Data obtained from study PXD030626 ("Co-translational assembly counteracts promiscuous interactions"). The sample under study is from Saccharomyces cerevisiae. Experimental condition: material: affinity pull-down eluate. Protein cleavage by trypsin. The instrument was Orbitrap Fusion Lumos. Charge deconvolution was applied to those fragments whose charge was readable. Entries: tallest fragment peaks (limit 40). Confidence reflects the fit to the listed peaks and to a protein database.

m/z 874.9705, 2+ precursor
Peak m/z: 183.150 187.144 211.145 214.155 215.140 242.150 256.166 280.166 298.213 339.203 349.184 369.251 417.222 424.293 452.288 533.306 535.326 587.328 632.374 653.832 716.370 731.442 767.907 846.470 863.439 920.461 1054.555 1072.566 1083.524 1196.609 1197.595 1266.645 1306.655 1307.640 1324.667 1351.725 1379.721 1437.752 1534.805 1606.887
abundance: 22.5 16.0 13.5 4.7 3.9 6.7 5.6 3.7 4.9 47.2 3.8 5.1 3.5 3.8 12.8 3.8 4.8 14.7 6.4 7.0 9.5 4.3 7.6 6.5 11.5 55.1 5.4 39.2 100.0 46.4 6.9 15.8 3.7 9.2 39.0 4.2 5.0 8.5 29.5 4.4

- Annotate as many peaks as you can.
  y3: 417.222
y5: 587.328
y6: 716.370
y7: 863.439
y8: 920.461
y9: 1083.524
y10: 1196.609
y11: 1324.667
y12: 1437.752
y13: 1534.805
y13^2+: 767.907
b2: 215.140
y11-H2O: 1306.655
y11-NH3: 1307.640
y11-H2O^2+: 653.832
b5-H2O: 535.326
a2: 187.144
int(IP-CO): 183.150
int(IP): 211.145
int(IQ-CO): 214.155
int(IQ): 242.150
int(PIQ): 339.203
int(IPIQ): 452.288

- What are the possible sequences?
  TIPIQIYGFEGLNQR
Reliability: high, 99%

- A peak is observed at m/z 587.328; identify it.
  It is y5 at m/z 587.328: the last 5 residues (GLNQR), charge 1+.

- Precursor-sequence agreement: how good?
  Theoretical m/z = 874.9701, thus error = +0.4 ppm.

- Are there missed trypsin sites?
  None were missed.

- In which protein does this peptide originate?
  Nucleoporin NUP57 (NUP57, P48837), residues 347 to 361.